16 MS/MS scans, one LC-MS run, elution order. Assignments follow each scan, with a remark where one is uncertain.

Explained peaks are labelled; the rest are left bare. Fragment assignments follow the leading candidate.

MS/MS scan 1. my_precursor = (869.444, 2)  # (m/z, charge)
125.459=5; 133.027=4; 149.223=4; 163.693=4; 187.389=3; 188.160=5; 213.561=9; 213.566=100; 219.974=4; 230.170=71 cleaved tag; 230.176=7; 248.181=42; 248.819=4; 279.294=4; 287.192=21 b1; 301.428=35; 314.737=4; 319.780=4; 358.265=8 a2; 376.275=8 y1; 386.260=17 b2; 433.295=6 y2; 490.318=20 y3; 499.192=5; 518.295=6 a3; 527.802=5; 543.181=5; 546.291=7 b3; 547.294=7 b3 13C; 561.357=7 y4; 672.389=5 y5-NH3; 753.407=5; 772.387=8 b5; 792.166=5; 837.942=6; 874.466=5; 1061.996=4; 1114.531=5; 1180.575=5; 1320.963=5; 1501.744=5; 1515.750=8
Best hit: [TMT6plex]-GVC[Carbamidomethyl]PEM[Oxidation]EQAGGK[TMT6plex] selected as M+1 (confidence 98%)
Mods: a TMT 6/10/11-plex tag on the N-terminus, carbamidomethylation on C3, oxidation on M6 and a TMT 6/10/11-plex tag on K12 | Chemical formula: C66[13C]8H123N17[15N]2O24S2 | Residues whose order the peaks leave open: P4-E5, M6-Q8

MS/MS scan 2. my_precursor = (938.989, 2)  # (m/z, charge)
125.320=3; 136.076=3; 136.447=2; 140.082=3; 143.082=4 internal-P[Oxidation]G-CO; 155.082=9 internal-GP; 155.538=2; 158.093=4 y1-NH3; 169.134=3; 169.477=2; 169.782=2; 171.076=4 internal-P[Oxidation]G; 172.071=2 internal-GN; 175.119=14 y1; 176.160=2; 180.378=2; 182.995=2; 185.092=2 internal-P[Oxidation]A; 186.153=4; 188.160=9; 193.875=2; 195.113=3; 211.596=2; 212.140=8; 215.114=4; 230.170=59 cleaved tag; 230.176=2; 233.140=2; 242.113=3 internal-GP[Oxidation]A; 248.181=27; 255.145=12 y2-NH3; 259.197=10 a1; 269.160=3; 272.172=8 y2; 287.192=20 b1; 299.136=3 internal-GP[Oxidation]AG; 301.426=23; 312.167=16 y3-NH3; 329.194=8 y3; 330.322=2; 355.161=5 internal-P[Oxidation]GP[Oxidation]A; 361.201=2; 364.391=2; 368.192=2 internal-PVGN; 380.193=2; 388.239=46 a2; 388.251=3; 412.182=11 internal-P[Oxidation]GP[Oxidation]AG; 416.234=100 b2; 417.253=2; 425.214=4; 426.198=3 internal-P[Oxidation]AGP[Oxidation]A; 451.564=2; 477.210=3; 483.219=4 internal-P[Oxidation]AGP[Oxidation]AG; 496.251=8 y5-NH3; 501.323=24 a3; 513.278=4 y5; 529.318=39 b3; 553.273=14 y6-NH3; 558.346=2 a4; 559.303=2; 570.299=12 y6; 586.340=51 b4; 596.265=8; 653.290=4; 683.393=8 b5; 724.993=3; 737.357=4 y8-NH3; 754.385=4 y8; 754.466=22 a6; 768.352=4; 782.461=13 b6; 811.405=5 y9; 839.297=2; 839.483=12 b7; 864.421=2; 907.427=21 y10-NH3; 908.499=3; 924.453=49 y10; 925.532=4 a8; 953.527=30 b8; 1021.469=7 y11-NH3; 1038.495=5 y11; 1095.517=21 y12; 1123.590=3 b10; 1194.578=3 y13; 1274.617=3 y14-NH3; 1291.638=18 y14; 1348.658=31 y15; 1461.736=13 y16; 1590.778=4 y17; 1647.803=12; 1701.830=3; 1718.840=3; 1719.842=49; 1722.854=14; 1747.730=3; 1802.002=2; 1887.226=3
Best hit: [TMT6plex]-GELGPVGNP[Oxidation]GP[Oxidation]AGP[Oxidation]AGPR (confidence 75%) or anything else (confidence 25%)

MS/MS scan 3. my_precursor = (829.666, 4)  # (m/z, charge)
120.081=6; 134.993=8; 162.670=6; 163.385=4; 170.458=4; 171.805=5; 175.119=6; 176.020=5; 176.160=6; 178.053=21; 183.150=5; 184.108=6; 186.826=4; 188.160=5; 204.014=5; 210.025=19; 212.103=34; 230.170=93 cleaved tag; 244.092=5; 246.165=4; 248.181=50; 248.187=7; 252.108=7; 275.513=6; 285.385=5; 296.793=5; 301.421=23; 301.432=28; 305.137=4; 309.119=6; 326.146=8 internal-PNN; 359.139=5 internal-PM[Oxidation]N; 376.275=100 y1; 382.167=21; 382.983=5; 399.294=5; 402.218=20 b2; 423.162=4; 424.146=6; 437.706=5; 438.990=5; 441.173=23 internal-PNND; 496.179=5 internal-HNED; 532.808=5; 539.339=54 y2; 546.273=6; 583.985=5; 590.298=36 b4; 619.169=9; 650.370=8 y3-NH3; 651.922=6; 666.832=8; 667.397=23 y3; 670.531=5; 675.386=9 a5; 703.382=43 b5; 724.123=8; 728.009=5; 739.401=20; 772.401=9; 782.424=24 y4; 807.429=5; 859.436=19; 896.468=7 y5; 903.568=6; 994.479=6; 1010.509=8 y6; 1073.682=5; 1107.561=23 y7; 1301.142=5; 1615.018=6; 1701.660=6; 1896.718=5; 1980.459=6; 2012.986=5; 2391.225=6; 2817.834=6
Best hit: [TMT6plex]-GDSTLPM[Oxidation]NRNPLHNEDGLPNNDQYK[TMT6plex] selected as M+2 (confidence 45%) or [TMT6plex]-GDSTLP[Oxidation]MNRNPLHNEDGLPNNDQYK[TMT6plex] selected as M+2 (confidence 15%) or [TMT6plex]-GDSTLPMNRNP[Oxidation]LHNEDGLPNNDQYK[TMT6plex] selected as M+2 (confidence 15%) or anything else (confidence 25%)

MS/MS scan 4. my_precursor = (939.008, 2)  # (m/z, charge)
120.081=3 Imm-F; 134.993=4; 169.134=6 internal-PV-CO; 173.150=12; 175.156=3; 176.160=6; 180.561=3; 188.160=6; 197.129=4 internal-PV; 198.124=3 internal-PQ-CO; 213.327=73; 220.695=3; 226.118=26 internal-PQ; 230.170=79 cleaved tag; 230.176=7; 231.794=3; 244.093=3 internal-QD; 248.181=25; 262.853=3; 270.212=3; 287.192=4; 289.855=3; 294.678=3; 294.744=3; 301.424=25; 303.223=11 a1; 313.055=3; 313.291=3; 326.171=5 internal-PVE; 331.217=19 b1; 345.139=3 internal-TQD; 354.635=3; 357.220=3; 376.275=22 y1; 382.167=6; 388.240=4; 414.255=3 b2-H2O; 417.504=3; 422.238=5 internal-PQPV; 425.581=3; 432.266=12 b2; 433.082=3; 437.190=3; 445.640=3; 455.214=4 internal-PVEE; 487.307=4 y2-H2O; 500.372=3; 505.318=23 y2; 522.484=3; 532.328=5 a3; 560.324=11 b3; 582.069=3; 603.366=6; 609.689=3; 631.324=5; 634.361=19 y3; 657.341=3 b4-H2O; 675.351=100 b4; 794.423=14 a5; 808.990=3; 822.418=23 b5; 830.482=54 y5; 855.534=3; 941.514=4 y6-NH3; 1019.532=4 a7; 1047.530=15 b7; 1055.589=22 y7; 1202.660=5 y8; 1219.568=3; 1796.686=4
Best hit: [TMT6plex]-TTQDFPQPVEEK[TMT6plex] (confidence 99%)
Mods: a TMT 6/10/11-plex tag on the N-terminus and a TMT 6/10/11-plex tag on K12 | Chemical formula: C78[13C]8H135N17[15N]2O27 | Residues whose order the peaks leave open: P6-Q7, P8-V9

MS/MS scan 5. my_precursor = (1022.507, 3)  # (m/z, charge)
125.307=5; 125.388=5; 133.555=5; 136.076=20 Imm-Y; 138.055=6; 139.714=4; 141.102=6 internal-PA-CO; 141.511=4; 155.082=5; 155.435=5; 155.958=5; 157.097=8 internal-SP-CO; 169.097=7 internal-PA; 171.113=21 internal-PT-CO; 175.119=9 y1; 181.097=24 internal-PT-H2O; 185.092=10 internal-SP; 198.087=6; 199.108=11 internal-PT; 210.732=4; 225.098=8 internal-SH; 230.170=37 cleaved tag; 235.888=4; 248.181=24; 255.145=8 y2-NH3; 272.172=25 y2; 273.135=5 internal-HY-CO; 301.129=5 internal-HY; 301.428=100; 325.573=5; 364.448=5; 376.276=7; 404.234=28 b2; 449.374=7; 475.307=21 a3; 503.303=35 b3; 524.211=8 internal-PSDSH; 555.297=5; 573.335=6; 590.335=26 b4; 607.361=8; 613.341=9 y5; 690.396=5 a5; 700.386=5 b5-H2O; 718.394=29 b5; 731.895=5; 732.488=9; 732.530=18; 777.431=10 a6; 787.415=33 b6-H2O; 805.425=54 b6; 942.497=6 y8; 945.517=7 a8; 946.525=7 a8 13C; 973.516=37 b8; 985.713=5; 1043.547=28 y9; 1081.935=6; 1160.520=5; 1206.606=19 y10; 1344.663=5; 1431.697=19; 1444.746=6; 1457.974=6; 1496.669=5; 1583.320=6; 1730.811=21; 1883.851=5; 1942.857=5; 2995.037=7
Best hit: [TMT6plex]-SSVSQSPAPTYPSDSHYTSLEQNVPR selected as M+2 (confidence 90%)
Mods: a TMT 6/10/11-plex tag on the N-terminus | Chemical formula: C129[13C]4H204N35[15N]O47 | Residues whose order the peaks leave open: S1-S2, P7-A8, P9-H16, S19-E21, Q22-V24

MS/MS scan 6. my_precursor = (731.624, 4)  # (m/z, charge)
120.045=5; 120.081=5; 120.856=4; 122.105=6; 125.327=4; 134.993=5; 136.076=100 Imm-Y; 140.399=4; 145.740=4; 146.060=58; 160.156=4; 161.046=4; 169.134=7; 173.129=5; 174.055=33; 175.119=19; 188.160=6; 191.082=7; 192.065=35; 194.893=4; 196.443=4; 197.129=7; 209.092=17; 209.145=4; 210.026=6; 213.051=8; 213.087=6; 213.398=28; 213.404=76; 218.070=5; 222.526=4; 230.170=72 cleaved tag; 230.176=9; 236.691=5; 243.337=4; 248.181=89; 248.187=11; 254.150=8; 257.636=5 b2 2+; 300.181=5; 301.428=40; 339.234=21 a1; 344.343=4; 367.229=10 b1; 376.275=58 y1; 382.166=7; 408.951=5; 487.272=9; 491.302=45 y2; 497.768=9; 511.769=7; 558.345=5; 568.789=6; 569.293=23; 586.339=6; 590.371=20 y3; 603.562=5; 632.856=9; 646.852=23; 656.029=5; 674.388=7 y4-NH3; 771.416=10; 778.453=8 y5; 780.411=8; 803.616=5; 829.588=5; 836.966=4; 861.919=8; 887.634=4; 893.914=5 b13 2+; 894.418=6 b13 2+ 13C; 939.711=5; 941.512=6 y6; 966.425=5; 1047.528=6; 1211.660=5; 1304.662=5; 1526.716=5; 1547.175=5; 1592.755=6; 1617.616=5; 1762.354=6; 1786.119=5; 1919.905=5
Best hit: [TMT6plex]-HM[Oxidation]LGEDDYTRPPEPVYSTVN[Deamidated]K[TMT6plex] (confidence 65%) or [TMT6plex]-HMLGEDDYTRPP[Oxidation]EPVYSTVN[Deamidated]K[TMT6plex] (confidence 5%) or [TMT6plex]-HMLGEDDYTRP[Oxidation]PEPVYSTVN[Deamidated]K[TMT6plex] (confidence 5%) or anything else (confidence 25%)

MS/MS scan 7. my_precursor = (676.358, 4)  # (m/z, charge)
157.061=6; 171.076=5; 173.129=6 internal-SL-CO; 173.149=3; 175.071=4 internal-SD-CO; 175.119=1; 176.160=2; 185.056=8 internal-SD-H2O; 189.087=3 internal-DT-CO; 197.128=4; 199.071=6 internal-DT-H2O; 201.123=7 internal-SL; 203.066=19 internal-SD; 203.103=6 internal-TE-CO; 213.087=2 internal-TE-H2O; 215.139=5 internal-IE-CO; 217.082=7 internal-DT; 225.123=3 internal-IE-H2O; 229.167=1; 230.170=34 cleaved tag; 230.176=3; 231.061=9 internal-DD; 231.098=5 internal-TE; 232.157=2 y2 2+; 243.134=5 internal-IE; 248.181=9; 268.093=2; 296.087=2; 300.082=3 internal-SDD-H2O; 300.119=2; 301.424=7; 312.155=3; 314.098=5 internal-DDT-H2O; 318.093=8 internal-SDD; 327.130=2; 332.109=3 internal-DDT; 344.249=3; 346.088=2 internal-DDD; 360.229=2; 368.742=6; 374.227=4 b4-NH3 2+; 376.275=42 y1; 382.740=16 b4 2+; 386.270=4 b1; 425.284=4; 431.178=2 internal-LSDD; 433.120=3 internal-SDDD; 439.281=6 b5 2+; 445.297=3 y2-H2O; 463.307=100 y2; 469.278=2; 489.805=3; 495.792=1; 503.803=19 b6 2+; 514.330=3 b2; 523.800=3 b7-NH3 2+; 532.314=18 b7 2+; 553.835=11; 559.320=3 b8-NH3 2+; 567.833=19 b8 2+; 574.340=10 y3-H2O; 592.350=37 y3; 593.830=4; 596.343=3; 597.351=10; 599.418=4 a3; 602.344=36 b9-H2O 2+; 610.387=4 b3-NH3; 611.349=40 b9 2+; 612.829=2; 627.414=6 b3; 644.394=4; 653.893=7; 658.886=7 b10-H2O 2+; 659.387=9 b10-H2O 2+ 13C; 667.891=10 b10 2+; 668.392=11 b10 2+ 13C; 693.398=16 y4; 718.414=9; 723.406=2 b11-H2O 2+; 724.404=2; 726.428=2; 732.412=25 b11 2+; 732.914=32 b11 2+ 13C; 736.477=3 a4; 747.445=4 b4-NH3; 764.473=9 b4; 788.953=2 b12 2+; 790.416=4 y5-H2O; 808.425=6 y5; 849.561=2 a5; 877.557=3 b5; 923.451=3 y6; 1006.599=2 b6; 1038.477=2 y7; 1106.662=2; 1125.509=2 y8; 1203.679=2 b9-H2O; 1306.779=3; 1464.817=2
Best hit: [TMT6plex]-RQLHIEGASLELSDDDTESK[TMT6plex] selected as M+1 (confidence 99%)
Mods: a TMT 6/10/11-plex tag on the N-terminus and a TMT 6/10/11-plex tag on K20 | Chemical formula: C108[13C]8H191N29[15N]2O42 | Residues whose order the peaks leave open: none

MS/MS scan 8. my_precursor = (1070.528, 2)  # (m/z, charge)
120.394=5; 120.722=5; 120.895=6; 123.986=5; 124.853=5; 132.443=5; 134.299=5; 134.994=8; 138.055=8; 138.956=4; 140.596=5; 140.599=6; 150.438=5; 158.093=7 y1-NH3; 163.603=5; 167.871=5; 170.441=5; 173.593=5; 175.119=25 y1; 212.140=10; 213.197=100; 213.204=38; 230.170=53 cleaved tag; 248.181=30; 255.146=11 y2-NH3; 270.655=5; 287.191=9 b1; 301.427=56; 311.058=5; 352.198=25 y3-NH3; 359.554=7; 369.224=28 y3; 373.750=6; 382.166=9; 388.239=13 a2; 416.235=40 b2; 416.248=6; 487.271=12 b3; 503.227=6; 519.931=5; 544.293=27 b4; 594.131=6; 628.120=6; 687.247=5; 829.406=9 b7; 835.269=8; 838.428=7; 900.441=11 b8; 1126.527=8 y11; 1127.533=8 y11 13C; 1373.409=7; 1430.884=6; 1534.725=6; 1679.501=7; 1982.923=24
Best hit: [TMT6plex]-GEAGPMGAIGPAGEC[Carbamidomethyl]SVPPR selected as M+1 (confidence 90%)
Mods: a TMT 6/10/11-plex tag on the N-terminus and carbamidomethylation on C15 | Chemical formula: C87[13C]4H148N25[15N]O29S2 | Residues whose order the peaks leave open: P5-G7, G10-V17

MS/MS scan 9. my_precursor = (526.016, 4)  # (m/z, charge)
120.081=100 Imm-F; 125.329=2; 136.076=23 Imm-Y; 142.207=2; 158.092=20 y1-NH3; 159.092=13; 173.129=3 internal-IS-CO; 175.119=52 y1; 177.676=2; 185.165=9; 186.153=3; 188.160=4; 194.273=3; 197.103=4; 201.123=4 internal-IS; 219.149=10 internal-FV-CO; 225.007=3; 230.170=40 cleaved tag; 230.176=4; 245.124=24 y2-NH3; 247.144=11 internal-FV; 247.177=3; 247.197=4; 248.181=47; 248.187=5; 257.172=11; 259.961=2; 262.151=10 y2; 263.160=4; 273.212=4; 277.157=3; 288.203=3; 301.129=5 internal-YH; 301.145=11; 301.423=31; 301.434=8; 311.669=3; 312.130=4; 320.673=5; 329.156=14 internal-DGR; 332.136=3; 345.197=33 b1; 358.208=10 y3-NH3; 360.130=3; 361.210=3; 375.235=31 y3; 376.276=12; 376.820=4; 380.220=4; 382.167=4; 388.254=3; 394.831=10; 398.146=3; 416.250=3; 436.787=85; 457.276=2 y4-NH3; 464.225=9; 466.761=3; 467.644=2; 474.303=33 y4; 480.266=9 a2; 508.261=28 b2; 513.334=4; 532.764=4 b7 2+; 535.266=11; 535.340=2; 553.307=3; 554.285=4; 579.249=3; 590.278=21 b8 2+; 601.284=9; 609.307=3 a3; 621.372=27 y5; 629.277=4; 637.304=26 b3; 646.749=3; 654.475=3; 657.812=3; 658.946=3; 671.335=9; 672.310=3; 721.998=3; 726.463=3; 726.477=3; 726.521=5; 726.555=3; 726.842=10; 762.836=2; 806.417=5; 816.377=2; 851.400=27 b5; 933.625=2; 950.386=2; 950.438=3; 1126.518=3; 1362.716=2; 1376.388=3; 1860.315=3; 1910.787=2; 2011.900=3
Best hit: [TMT6plex]-DYEVDGRDYHFVISR selected as M+1 (confidence 99%)
Mods: a TMT 6/10/11-plex tag on the N-terminus | Chemical formula: C91[13C]4H139N24[15N]O29 | Residues whose order the peaks leave open: V4-D5, G6-R7, Y9-H10

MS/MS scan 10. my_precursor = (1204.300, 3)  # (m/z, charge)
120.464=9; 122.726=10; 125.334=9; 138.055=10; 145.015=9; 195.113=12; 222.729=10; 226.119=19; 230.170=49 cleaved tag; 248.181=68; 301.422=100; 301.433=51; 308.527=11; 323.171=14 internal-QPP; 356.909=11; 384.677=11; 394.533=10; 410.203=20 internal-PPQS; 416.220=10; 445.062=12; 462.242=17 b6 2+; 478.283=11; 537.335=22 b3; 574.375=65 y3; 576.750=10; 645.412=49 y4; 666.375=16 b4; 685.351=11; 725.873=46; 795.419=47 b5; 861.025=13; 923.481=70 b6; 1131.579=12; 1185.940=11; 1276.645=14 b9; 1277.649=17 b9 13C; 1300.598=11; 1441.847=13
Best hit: [TMT6plex]-GLHEEQPQQPPPPPPQSPEEGTTYIAPTK[TMT6plex] selected as M+2 (confidence 90%)
Mods: a TMT 6/10/11-plex tag on the N-terminus and a TMT 6/10/11-plex tag on K29 | Chemical formula: C156[13C]8H252N38[15N]2O51 | Residues whose order the peaks leave open: G1-H3, P7-Q9, P10-I25, P27-K29

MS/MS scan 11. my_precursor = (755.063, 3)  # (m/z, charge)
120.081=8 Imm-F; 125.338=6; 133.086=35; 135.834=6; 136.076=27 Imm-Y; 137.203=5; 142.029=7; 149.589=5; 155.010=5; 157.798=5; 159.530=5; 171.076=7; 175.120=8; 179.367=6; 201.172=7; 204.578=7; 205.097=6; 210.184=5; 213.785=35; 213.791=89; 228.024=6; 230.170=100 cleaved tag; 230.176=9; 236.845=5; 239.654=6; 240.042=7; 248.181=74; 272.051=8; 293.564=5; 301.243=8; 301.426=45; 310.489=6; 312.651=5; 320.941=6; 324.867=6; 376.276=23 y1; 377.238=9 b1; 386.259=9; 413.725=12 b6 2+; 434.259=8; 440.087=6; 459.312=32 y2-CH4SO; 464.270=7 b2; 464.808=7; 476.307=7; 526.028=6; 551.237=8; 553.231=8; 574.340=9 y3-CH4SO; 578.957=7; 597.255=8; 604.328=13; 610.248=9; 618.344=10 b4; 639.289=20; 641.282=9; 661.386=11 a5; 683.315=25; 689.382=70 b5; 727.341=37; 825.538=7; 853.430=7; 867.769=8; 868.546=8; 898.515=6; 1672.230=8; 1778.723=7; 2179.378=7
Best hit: [TMT6plex]-FSPGAHYLLTGSYDM[Oxidation]K[TMT6plex] selected as M+2 (confidence 55%) or anything else (confidence 45%)

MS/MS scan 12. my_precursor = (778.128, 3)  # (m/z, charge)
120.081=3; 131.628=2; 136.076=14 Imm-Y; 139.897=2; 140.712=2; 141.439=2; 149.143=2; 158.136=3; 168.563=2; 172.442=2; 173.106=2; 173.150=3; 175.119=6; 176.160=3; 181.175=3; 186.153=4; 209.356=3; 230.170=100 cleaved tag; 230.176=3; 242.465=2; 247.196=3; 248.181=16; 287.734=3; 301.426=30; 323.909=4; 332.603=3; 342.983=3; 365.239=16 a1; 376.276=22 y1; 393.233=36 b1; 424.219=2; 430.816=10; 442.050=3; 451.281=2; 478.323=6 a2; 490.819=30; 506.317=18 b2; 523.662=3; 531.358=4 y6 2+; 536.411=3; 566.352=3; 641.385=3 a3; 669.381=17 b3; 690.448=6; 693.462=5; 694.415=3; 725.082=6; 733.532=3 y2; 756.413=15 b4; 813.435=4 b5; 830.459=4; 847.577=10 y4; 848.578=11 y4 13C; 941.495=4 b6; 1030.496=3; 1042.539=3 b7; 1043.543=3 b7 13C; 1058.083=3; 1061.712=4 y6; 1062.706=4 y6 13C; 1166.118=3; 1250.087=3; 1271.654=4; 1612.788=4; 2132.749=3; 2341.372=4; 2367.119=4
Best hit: [TMT6plex]-YLYSGQTLDTLGGK[TMT6plex]K[TMT6plex] selected as M+1 (confidence 99%)
Mods: a TMT 6/10/11-plex tag on the N-terminus, a TMT 6/10/11-plex tag on K14 and a TMT 6/10/11-plex tag on K15 | Chemical formula: C98[13C]12H178N21[15N]3O30 | Residues whose order the peaks leave open: L8-D9, T10-L11

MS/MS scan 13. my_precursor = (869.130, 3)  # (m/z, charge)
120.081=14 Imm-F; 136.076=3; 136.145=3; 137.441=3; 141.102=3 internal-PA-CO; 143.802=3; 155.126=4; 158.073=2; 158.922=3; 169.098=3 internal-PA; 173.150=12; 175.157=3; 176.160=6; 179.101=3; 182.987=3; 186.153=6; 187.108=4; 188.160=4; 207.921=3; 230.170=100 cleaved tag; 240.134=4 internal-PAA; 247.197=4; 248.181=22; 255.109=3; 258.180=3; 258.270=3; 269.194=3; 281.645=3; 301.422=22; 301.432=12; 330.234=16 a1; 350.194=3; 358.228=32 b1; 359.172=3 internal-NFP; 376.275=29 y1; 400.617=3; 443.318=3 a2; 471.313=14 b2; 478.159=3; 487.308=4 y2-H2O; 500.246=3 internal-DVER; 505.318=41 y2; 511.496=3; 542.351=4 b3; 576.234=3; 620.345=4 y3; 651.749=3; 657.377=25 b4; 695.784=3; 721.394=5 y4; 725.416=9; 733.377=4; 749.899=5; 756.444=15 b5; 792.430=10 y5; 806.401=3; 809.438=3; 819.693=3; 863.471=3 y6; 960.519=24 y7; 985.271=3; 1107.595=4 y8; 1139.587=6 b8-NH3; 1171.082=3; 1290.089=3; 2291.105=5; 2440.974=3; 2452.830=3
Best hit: [TMT6plex]-QIADVERDVQNFPAATDEK[TMT6plex] selected as M+1 (confidence 85%) or [TMT6plex]-QIADVERDVQN[Deamidated]FPAATDEK[TMT6plex] (confidence 10%)
Mods: a TMT 6/10/11-plex tag on the N-terminus and a TMT 6/10/11-plex tag on K19 | Chemical formula: C107[13C]8H184N28[15N]2O38 | Residues whose order the peaks leave open: E6-N11

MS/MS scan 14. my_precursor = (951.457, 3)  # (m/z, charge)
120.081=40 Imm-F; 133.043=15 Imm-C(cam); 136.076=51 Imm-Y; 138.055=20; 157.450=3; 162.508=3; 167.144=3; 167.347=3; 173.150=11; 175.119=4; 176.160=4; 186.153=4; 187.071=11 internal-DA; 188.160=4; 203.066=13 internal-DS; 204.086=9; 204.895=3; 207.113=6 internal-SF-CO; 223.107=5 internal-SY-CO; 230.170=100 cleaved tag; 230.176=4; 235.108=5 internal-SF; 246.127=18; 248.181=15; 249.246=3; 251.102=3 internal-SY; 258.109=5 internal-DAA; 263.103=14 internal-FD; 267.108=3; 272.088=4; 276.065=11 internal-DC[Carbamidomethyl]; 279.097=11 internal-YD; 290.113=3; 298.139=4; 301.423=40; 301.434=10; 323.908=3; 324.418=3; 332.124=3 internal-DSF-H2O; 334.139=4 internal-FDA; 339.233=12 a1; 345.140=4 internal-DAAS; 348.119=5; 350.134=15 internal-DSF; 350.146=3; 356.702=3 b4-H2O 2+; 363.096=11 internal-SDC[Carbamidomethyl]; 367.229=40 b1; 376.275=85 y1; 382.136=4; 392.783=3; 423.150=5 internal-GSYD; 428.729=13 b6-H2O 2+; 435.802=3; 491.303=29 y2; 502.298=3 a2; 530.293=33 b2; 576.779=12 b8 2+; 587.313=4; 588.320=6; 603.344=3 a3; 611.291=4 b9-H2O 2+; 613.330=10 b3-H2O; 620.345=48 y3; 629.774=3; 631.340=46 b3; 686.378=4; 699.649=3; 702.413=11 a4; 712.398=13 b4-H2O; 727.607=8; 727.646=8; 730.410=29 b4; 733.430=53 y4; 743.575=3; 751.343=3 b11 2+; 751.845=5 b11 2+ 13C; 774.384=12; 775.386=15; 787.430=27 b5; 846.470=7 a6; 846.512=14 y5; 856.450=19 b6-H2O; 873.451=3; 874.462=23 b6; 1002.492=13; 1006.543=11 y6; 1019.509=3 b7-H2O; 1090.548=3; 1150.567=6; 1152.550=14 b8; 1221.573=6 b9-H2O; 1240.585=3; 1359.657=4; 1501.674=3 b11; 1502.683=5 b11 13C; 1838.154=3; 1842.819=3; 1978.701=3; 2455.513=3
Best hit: [TMT6plex]-HYTVGSYDSFDAASDC[Carbamidomethyl]IIEDK[TMT6plex] selected as M+1 (confidence 99%)
Mods: a TMT 6/10/11-plex tag on the N-terminus, carbamidomethylation on C16 and a TMT 6/10/11-plex tag on K21 | Chemical formula: C119[13C]8H189N27[15N]2O43S | Residues whose order the peaks leave open: Y7-D8, S9-D11, A12-D15

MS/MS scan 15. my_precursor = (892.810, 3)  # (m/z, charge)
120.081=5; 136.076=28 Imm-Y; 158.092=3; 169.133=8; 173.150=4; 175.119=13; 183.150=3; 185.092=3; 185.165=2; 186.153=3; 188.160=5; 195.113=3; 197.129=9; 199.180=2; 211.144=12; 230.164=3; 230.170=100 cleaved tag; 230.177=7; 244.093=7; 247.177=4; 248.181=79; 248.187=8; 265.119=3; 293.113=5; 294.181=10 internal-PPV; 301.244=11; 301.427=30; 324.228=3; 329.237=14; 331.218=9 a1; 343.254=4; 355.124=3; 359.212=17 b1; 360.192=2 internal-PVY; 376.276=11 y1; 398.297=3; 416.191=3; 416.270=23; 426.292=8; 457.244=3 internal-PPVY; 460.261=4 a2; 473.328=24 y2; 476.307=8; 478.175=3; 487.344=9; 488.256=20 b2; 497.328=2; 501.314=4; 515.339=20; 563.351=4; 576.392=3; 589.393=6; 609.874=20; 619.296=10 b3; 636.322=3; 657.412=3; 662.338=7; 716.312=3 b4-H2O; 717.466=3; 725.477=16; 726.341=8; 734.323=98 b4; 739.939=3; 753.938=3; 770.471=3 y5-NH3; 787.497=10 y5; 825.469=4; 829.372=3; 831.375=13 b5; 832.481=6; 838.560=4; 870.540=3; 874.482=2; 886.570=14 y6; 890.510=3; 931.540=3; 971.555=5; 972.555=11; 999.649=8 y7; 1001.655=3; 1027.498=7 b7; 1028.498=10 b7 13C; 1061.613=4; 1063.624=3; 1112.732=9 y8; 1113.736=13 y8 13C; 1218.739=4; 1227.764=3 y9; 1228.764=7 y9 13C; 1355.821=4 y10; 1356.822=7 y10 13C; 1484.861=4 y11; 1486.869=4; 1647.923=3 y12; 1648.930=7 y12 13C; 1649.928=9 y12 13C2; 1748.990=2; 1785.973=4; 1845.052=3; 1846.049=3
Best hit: [TMT6plex]-EEMDPPVYEQDLIVASRPK[TMT6plex] selected as M+2 (confidence 90%) or [TMT6plex]-EEMDPPVYEQ[Deamidated]DLIVASRPK[TMT6plex] selected as M+1 (confidence 5%)
Mods: a TMT 6/10/11-plex tag on the N-terminus and a TMT 6/10/11-plex tag on K19 | Chemical formula: C113[13C]8H194N26[15N]2O37S | Residues whose order the peaks leave open: P6-V7, A15-R17

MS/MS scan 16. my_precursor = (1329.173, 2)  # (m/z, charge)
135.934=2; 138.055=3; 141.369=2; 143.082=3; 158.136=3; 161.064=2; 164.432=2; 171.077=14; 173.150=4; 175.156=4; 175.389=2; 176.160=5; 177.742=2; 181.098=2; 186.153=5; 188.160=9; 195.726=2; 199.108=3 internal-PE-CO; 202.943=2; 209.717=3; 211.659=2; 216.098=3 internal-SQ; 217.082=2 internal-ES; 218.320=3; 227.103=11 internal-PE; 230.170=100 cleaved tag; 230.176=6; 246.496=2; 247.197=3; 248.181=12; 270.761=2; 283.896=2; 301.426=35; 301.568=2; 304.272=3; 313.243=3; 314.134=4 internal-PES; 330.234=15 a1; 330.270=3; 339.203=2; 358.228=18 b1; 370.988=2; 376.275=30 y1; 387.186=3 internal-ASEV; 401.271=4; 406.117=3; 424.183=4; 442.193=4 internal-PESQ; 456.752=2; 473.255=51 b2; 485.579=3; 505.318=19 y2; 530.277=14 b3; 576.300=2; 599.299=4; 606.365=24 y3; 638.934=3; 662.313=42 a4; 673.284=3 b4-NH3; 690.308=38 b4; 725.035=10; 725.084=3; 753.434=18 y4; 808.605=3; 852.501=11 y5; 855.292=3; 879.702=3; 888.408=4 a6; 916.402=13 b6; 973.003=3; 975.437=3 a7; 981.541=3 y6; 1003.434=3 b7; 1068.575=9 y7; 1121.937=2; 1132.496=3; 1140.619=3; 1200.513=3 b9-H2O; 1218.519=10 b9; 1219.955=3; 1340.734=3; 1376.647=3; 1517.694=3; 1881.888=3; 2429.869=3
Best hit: [TMT6plex]-QDGC[Carbamidomethyl]PESQSVSLASEVFTEK[TMT6plex] selected as M+1 (confidence 99%)
Mods: a TMT 6/10/11-plex tag on the N-terminus, carbamidomethylation on C4 and a TMT 6/10/11-plex tag on K20 | Chemical formula: C107[13C]8H184N26[15N]2O41S | Residues whose order the peaks leave open: P5-E6, Q8-S9, V10-A13

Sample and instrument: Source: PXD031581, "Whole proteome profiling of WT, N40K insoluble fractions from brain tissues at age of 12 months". The analysed material came from Mus musculus. Insoluble proteome of hippocampus from 12-month-old wild-type and N40K transgenic mice (splicing-related Alzheimer's disease model) was profiled to find protein changes in insoluble fractions. Samples were TMT-multiplexed and fractionated by basic pH reverse-phase chromatography before LC-MS/MS. Recorded for this sample: run type: fraction series; material: hippocampus; time: 12 months of age; extract: RIPA-insoluble fraction (8 M urea, 2% SDS); tmt mix: wild type and N40K transgenic; fraction: 30. Proteolytic enzyme: trypsin. For these measurements the instrument was Q Exactive HF and fragmentation was done by HCD.